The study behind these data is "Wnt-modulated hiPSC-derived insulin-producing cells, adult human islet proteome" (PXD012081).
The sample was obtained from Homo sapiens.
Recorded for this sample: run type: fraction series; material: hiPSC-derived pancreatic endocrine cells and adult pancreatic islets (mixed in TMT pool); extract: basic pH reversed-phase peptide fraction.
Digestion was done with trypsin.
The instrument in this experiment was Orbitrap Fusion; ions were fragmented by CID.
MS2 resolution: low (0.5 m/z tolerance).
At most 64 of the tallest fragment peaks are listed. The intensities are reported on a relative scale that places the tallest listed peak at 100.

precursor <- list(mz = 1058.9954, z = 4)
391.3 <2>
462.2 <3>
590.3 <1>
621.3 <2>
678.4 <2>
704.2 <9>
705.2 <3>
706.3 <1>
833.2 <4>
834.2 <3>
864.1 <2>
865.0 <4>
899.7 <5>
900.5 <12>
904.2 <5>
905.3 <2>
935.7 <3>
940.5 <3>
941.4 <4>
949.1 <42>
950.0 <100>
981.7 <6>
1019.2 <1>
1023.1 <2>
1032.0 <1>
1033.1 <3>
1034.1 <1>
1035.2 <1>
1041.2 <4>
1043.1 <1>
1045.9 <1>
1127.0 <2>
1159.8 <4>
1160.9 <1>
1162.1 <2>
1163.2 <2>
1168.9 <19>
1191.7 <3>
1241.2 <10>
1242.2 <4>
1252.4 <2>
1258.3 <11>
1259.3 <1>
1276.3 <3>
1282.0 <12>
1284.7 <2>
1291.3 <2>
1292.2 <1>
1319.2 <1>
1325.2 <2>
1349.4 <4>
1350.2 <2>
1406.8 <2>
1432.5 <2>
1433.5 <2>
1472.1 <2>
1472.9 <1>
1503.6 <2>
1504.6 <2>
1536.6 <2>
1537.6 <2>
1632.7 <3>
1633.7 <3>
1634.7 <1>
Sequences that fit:
1) (+229.16)-AK(+229.16)QEPEVNGGSGDAVPSGNEVSENMEEEAENQAESR (99%)
Chemical formula: C165[13C]8H276N48[15N]2O71S
Precursor mass error: +1.7 ppm
Intensity explained: 50%
Bond coverage: 9 of 35
Measured neutral mass: 4231.952 Da
Order taken from the database: A1-A14, P16-E20, N24-E28, A29-E30, N31-Q32, A33-R36
Identified fragments: 462.2 is y4 | 704.2 is y6 | 705.2 is y6 isotope | 900.5 is b14^2 | 904.2 is y8 | 905.3 is y8 isotope | 950.0 is b15^2 | 1168.9 is y21^2 | 1191.7 is b20^2 | 1241.2 is b21^2 | 1284.7 is b22^2 | 1349.4 is b23^2 | 1536.6 is y13 | 1537.6 is y13 isotope